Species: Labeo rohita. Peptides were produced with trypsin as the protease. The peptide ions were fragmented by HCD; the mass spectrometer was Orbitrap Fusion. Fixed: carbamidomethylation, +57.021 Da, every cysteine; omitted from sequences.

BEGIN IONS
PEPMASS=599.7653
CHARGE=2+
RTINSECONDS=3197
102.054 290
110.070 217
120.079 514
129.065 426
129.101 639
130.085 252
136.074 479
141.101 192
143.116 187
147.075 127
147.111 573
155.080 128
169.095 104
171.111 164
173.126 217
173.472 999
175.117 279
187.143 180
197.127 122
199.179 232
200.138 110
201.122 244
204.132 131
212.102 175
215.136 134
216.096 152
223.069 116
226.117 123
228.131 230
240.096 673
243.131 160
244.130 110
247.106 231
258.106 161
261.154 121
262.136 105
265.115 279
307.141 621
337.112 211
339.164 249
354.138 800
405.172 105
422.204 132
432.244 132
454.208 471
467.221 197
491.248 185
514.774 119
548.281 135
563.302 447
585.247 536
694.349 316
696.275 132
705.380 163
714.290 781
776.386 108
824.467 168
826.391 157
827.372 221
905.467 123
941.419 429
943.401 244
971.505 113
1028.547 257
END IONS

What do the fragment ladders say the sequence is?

A neutral mass of 1197.516 Da follows from the precursor at m/z 599.7653 with charge 2+.

From a start of water plus a proton (19.018), the y ions read from the C-terminal end:
y1 147.111: +128.093 = K
y2 307.141: +160.030 = C(+57.02)
y3 454.208: +147.067 = F
y4 585.247: +131.039 = M
y5 714.290: +129.043 = E
y6 827.372: +113.082 = L/I
y7 941.419: +114.047 = N
Gap from the last y ion to MH+: 257.10 = a gap that could be A + W, or E + Q

So far the sequence reads <257.10>NLEMFCK, with masses in place of the unread parts. L = Leu or Ile.

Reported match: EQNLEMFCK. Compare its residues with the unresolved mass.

Gap 257.10 -> EQ (257.101)
Peptide mass: 1197.516 Da (calculated).

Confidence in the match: 0.99
What each peak is:
mz,ion
102.054,a1
120.079,Imm-F
129.101,y1-H2O
130.085,y1-NH3
147.111,y1
240.096,b2-H2O
258.106,b2
307.141,y2
354.138,b3-H2O
454.208,y3
467.221,b4-H2O
585.247,y4
696.275,y5-H2O
714.290,y5
827.372,y6
941.419,y7